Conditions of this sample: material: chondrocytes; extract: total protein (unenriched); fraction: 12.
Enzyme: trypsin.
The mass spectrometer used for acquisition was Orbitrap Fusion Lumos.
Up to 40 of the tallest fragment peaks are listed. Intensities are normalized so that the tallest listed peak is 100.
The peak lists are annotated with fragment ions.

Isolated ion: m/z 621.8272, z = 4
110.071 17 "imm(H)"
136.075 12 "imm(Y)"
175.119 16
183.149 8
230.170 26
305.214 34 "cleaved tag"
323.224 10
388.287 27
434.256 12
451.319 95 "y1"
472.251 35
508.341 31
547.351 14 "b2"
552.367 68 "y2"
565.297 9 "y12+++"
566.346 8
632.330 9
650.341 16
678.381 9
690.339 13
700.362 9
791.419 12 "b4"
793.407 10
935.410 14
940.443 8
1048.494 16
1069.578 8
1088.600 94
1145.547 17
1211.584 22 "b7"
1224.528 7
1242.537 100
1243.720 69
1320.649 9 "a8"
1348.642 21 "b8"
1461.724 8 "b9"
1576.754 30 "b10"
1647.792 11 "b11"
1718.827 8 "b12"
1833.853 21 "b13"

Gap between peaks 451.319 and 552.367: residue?
Between the peaks lies a gap of 101.048, matching threonine (T), for which the residue mass is 101.048.

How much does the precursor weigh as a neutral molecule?
The value is 2483.280 Da, the product of (m/z − 1.00728) and 4.

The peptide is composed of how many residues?
Residue count: 16.

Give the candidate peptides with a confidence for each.
  NK(+304.21)EDQYEHLDAADVTK(+304.21) [high]

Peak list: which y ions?
y1, y2 and y12.

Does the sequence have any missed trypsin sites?
1 found, after K2.

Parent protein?
Heat shock 70 kDa protein 4 (Hspa4, Q61316), residues 719 to 734.

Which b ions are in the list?
b2, b4, b7, b8, b9, b10, b11, b12 and b13.